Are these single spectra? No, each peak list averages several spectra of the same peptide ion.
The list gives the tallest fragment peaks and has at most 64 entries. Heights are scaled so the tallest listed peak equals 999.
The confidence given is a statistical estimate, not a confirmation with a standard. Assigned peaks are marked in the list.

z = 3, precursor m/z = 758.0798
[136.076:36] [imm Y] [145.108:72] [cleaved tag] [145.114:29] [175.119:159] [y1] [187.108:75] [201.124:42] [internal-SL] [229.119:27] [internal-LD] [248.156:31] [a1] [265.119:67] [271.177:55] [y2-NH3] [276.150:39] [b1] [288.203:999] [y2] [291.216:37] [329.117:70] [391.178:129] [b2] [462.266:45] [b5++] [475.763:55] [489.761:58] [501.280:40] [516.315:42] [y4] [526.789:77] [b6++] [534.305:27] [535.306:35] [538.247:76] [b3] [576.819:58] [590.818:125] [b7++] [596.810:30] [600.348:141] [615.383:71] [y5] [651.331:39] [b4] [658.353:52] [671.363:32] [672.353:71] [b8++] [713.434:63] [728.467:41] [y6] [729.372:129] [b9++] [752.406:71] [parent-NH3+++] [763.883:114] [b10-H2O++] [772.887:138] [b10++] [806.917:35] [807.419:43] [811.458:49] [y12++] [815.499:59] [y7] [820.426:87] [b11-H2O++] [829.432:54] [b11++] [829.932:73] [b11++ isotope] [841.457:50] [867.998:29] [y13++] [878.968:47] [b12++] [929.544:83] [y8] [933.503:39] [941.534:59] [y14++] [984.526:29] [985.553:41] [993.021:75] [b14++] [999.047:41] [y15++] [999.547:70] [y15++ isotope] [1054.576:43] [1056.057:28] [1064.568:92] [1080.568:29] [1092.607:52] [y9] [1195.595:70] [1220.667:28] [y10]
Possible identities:
#1 (itraq4)-MDFIK(itraq4)EQYNSLVLDLR	0.99
Elemental formula: C97[13C]6H166N24[15N]2O29S | Bonds covered: 14 of 15 | Order taken from the database: L13-D14

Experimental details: Sampled organism(s): Plasmodium falciparum. Fragmentation method: HCD.